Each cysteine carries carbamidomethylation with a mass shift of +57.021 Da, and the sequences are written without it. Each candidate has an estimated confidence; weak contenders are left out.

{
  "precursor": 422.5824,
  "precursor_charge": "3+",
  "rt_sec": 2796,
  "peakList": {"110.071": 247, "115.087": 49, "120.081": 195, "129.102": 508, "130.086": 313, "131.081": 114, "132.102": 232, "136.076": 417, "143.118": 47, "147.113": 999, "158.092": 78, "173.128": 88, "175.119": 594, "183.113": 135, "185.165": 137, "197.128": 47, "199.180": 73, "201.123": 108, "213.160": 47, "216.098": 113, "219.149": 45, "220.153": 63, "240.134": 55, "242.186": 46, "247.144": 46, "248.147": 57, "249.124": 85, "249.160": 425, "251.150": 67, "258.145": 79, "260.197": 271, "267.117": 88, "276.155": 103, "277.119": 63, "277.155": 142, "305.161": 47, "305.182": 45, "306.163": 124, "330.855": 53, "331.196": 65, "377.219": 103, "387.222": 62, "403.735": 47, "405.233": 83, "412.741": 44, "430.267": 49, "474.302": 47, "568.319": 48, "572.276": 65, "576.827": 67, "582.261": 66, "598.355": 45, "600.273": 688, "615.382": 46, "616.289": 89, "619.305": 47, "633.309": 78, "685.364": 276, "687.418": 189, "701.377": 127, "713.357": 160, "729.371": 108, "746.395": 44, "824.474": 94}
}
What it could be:
* ISQIHSQAILR - 70%
* ISQLHSQAILR - 30%
Leucine and isoleucine cannot be told apart here.
Neutral mass: 1264.725 Da
Peaks accounted for, assuming the first: 175.119 y1 | 687.418 y6 | 824.474 y7 | 412.741 y7^2 | 576.827 y10^2 | 201.123 b2 | 158.092 y1-NH3 | 403.735 y7-H2O^2 | 568.319 y10-NH3^2 | 183.113 b2-H2O | 173.128 a2 | 110.071 imm(H)

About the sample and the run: Digestion protease: trypsin. The measurements used Orbitrap Exploris 480 as the mass spectrometer and HCD for fragmentation.